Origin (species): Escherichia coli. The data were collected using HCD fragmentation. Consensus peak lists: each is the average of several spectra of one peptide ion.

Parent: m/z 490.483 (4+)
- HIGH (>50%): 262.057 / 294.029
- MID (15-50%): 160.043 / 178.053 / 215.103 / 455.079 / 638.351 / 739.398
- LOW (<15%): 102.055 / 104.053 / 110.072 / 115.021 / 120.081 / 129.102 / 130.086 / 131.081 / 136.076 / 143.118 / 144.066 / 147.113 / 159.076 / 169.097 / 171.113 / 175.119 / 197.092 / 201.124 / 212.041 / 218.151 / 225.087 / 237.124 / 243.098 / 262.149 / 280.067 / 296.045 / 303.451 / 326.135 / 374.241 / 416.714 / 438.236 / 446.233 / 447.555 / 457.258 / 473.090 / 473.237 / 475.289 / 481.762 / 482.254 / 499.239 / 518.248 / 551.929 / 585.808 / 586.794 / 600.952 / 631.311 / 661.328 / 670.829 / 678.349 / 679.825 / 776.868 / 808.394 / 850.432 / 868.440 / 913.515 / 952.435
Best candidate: SAFTGHADLGGHFDENKR
Assignment confidence: near certain, 99%
PTMs: none
Share of listed intensity explained: 14%
Bond coverage: 9 of 17
Stretches of unproven order: S1-A2, A7-D8, L9-H12, D14-K17
Fragment annotation: 175.12 y1; 661.33 y5; 808.39 y6; 586.79 y10^2; 679.83 y12^2; 499.24 y13^3; 776.87 y14^2; 518.25 y14^3; 551.93 y15^3; 600.95 y16^3; 159.08 b2; 670.83 y12-H2O^2; 131.08 a2; 102.06 imm. E; 110.07 imm. H; 120.08 imm. F